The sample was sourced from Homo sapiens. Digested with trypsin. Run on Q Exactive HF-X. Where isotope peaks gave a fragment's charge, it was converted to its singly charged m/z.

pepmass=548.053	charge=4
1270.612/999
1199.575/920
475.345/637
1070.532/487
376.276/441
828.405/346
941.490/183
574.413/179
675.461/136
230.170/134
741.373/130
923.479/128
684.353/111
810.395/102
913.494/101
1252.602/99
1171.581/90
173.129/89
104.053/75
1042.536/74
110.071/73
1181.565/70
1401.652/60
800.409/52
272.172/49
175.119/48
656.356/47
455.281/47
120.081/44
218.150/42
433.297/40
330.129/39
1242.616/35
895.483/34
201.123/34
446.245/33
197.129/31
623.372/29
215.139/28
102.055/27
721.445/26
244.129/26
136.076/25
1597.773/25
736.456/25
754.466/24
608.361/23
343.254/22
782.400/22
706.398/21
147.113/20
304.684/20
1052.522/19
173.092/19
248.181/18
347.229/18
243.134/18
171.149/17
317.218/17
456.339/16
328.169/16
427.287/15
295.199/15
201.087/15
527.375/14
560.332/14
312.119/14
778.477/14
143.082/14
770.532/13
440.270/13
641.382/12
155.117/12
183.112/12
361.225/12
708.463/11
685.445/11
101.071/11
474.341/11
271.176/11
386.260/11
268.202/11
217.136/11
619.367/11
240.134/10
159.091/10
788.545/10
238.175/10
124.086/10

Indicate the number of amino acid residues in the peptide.
Peptide length = 16 residues.

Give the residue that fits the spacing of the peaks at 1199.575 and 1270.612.
Observed 71.037, residue mass 71.037, matched to alanine (A).

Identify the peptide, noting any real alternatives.
(tmt)-SETHGSLEEAMLTVVK(tmt) - confident, 99%

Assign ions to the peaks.
y1+ 376.28 | y2+ 475.35 | y2++ 238.18 | y3+ 574.41 | y4+ 675.46 | y5+ 788.55 | y8++ 560.33 | b2+ 446.25 | b4+ 684.35 | b5+ 741.37 | b6+ 828.41 | b7+ 941.49 | b8+ 1070.53 | b9+ 1199.58 | b10+ 1270.61 | b11+ 1401.65 | y5-H2O+ 770.53 | y5-NH3++ 386.26 | b6-H2O+ 810.40 | b7-H2O+ 923.48 | b8-H2O+ 1052.52 | b9-H2O+ 1181.57 | b10-H2O+ 1252.60 | b13-H2O+ 1597.77 | a4+ 656.36 | a6+ 800.41 | a7+ 913.49 | a8+ 1042.54 | a9+ 1171.58 | a10+ 1242.62 | internal EA-CO 173.09 | internal SL-CO 173.13 | internal SL-H2O 183.11 | internal LT-H2O 197.13 | internal EA 201.09 | internal SL 201.12 | internal LT 215.14 | internal LE 243.13 | internal EEA-H2O 312.12 | internal EEA 330.13 | immonium E 102.06 | immonium M 104.05 | immonium H 110.07 | intact tag 230.17

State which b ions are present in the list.
b2, b4, b5, b6, b7, b8, b9, b10 and b11.

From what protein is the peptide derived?
Annexin A8 (ANXA8, P13928), residues 234 to 249 (other genes whose proteins hold it: 1).